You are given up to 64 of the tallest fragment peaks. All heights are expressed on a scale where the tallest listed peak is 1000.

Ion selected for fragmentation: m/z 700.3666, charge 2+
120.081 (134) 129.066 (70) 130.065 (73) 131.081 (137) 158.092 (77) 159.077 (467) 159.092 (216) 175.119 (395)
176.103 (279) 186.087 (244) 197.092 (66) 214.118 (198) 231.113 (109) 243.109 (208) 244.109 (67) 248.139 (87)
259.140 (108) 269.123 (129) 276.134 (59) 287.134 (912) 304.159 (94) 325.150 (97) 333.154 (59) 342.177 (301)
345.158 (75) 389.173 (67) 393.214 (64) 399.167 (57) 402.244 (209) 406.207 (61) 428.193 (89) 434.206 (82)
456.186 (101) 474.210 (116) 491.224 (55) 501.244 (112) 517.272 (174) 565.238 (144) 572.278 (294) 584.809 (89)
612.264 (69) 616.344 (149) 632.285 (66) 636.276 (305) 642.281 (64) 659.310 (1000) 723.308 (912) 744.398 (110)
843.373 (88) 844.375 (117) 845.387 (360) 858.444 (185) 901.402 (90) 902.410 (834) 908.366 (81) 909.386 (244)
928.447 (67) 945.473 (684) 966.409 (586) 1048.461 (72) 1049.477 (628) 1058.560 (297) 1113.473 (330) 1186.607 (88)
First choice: VNQLSNQVDNLR, 0.99
Mods: none
Calculated mass: 1398.7215 Da
Error: -2.1 ppm
Intensity explained: 23%
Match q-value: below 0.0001
Precursor neutral mass: 1398.719 Da
Interpreted peaks: [(158.092, "y1-NH3"), (175.119, "y1"), (197.092, "b2-NH3"), (214.118, "b2"), (325.150, "b3-NH3"), (342.177, "b3"), (402.244, "y3"), (517.272, "y4"), (584.809, "y10-H2O 2+"), (616.344, "y5"), (744.398, "y6"), (858.444, "y7"), (928.447, "y8-NH3"), (945.473, "y8"), (1058.560, "y9"), (1186.607, "y10")]

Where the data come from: The enzyme used for digestion was trypsin. Peptides were fragmented with HCD and the spectra were recorded on Q Exactive.